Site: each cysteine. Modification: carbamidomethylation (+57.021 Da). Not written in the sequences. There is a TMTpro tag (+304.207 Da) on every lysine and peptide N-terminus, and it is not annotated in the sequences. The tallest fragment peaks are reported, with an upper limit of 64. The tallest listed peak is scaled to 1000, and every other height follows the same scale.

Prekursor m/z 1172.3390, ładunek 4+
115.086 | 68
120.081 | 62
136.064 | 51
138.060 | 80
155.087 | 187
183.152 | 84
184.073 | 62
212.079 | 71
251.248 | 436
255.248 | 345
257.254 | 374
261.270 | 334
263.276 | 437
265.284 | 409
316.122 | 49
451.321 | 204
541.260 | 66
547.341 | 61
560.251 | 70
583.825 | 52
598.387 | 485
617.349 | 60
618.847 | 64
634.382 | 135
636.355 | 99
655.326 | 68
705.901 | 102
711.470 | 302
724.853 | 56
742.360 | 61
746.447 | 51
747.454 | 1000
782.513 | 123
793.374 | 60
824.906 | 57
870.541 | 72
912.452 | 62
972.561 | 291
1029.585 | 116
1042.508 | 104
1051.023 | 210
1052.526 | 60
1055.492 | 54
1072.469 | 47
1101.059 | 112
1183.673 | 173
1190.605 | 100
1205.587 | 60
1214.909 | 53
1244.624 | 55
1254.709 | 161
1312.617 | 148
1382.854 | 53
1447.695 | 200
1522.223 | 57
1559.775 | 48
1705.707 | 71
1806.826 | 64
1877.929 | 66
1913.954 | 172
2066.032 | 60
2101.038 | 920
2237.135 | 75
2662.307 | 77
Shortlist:
#1 ELSLPQGPGAGVESTGEIMNNTVPLENSISGNCCSALFK - 90%
Modified residues: only the fixed ones; Theoretical neutral mass: 4685.3272 Da; Intensity explained: 49%; Order not fixed by the main ion series: E1-L2, P5-Q6, P8-G9, G11-E17, I18-V23, P24-I29, S30-S35
Peaks accounted for: 120.081 Imm-F | 451.321 y1 | 541.260 internal PLENS | 547.341 b2 | 598.387 y2 | 634.382 b3 | 711.470 y3 | 747.454 b4 | 782.513 y4 | 972.561 b6 | 1029.585 b7 | 1042.508 y16-NH3^2 | 1051.023 y16^2 | 1183.673 b9 | 1254.709 b10 | 1447.695 y10 | 1522.223 y25-NH3^2 | 1913.954 b17 | 2101.038 y16

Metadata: Derived from Cricetulus griseus. Conditions of this sample: run type: fraction series; strain: CHO-K1 GS; material: cells; extract: tryptic peptides, high pH reversed-phase fraction; fraction: fraction 3. The enzyme used for digestion was trypsin. The spectra were recorded on timsTOF Pro.